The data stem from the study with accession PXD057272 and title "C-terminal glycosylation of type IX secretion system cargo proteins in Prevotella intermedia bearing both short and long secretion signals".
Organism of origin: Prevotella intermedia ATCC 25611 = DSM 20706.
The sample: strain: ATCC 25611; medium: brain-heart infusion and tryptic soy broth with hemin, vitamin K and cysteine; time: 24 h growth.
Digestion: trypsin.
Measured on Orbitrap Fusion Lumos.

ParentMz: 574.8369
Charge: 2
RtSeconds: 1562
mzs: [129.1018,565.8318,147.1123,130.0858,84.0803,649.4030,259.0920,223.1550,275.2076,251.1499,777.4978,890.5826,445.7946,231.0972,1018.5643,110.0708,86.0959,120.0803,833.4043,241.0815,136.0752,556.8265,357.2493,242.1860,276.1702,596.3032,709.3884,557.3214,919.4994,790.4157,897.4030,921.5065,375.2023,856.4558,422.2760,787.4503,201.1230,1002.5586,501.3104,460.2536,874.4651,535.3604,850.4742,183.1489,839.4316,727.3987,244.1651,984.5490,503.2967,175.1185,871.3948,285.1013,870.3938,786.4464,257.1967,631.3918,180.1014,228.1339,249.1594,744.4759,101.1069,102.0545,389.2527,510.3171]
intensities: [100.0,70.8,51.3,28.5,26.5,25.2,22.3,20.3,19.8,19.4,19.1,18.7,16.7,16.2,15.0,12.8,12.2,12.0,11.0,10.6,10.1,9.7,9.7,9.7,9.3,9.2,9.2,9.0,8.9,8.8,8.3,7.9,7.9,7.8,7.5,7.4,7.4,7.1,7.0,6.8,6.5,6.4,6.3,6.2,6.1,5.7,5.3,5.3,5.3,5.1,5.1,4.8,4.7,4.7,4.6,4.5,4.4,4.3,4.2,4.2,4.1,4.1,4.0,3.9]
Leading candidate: EELKNLFKK (99%)
Modified residues: none | Share of listed intensity explained: 71% | Bonds covered: 8 of 8 | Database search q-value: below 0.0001 | Neutral mass: 1147.659 Da
Ions assigned: 84.0803 K-NH3 immonium; 86.0959 L/I immonium; 101.1069 K immonium; 102.0545 a1+; 120.0803 F immonium; 129.1018 y1-H2O+; 130.0858 y1-NH3+; 147.1123 y1+; 228.1339 NL internal; 231.0972 a2+; 241.0815 b2-H2O+; 242.1860 LK internal; 257.1967 y2-H2O+; 259.0920 b2+; 275.2076 y2+; 276.1702 FK internal; 375.2023 NLF internal; 389.2527 y6++; 422.2760 y3+; 445.7946 y7++; 501.3104 y8-H2O++; 503.2967 KNLF internal; 510.3171 y8++; 535.3604 y4+; 565.8318 precursor-H2O++; 596.3032 b5-H2O+; 649.4030 y5+; 709.3884 b6-H2O+; 727.3987 b6+; 777.4978 y6+; 856.4558 b7-H2O+; 874.4651 b7+; 890.5826 y7+; 984.5490 b8-H2O+; 1002.5586 b8+